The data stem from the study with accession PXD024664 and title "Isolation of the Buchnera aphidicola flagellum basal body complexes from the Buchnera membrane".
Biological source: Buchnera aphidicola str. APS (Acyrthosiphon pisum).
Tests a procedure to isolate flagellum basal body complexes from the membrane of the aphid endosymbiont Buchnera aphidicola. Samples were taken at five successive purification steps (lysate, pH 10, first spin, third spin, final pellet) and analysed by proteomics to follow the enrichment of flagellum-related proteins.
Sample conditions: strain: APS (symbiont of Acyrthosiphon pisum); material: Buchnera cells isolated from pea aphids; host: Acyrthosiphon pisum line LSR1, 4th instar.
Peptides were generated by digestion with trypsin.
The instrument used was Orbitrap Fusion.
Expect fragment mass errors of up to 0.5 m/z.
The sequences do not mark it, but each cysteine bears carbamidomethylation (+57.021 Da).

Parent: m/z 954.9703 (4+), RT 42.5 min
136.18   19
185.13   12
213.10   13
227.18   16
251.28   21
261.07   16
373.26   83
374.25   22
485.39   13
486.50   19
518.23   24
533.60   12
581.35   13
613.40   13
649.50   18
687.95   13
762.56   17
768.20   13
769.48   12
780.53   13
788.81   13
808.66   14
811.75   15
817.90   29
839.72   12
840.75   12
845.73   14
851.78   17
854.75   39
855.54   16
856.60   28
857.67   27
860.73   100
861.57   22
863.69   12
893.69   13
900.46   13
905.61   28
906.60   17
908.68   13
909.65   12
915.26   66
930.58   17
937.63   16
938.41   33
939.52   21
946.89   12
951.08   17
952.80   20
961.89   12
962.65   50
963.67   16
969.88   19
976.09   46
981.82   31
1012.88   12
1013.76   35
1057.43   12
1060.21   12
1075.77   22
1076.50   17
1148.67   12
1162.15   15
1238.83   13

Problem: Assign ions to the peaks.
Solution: 373.26 is y3, 486.50 is y4, 649.50 is y5, 762.56 is y6, 962.65 is y8, 1075.77 is y9, 1238.83 is y10, 251.28 is b2, 581.35 is b5, 938.41 is b8, 1148.67 is b10, 768.20 is b13²⁺, 893.69 is b15²⁺, 860.73 is b22³⁺, 981.82 is b25³⁺, 136.18 is imm Y, 374.25 is y3 isotope, 939.52 is b8 isotope, 963.67 is y8 isotope

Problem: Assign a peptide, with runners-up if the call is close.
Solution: HLTNDQNDPLIWSHNHVEGNQEYISLLYIPEK
Probability: 99%

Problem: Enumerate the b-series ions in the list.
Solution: b2, b5, b8, b10, b13, b15, b22 and b25.

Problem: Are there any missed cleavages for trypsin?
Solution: Missed cleavages: none.